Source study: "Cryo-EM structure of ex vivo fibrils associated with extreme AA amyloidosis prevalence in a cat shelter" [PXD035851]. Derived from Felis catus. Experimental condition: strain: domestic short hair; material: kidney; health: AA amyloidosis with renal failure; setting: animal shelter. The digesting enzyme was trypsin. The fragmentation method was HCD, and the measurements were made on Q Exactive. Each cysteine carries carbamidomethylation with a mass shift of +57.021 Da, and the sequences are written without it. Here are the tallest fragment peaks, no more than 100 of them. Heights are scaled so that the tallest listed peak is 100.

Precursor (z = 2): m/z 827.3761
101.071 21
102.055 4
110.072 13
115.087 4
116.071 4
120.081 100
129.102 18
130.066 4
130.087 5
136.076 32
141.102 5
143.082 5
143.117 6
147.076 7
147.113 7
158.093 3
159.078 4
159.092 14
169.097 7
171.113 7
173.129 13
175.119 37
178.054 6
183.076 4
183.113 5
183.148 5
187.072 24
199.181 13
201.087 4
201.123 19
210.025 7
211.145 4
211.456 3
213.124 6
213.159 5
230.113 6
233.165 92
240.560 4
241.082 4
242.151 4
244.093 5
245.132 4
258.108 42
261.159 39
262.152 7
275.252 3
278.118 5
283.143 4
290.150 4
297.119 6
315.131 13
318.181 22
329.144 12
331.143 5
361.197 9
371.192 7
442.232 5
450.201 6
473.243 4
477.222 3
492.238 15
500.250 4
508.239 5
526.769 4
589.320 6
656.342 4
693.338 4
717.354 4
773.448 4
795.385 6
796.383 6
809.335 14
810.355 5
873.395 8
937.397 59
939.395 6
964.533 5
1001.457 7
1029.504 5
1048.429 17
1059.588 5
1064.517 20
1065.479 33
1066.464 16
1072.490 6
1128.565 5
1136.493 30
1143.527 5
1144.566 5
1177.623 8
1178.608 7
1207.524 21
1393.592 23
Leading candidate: FLGEAAQGAWDM[Oxidation]WR, probability 0.90 / FLGEAAQGAW[Oxidation]DMWR, probability 0.10
The doubt is over which residue is modified.
Modified residues: oxidation on M12 | Theoretical neutral mass: 1652.7406 Da | Error: -1.8 ppm | Intensity explained: 59% | Bond coverage: 8 of 13 | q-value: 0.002 | Observed mass: 1652.738 Da
Matched peaks (best match):
* 175.119 = y1+ +R
* 361.197 = y2+ +W
* 809.335 = y5+ +WDM[Oxidation]
* 937.397 = y7+ +GA
* 1136.493 = y9+ +AQ
* 1207.524 = y10+ +A
* 1393.592 = y12+ +GE
* 261.159 = b2+ +FL
* 318.181 = b3+ +G
* 717.354 = b7+
* 158.093 = y1-NH3+
* 873.395 = y7-CH4SO+
* 1001.457 = y8-CH4SO+
* 1048.429 = y8-NH3+
* 1072.490 = y9-CH4SO+
* 1143.527 = y10-CH4SO+
* 500.250 = b5-H2O+
* 233.165 = a2+
* 115.087 = int(AA-CO)
* 143.082 = int(AA)
* 143.117 = int(LG-CO)
* 171.113 = int(LG)
* 183.076 = int(EA-H2O)
* 187.072 = int(GE)
* 201.087 = int(EA)
* 258.108 = int(GEA)
* 329.144 = int(GEAA)
* 371.192 = int(LGEA)
* 101.071 = imm. Q
* 102.055 = imm. E
* 120.081 = imm. F
* 159.092 = imm. W